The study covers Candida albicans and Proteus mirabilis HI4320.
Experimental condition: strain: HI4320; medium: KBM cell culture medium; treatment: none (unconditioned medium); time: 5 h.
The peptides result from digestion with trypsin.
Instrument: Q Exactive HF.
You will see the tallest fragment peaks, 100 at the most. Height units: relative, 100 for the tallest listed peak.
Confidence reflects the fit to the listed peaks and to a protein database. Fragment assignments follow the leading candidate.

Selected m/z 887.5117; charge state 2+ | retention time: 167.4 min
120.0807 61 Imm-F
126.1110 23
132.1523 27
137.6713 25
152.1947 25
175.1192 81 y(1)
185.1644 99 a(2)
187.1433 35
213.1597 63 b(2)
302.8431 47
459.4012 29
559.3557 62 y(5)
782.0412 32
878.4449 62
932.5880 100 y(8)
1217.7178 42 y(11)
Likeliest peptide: VITENGEVFLLGILTR, probability 90%
Modified residues: none; Monoisotopic mass: 1773.0036 Da; Precursor error: +2.9 ppm; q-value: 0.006; Protein: Phospholipid-binding lipoprotein (PMI3689, B4EXN9); Observed mass: 1773.009 Da; Residues whose order the peaks leave open: V1-I2, T3-N5, G6-V8, F9-L11, G12-T15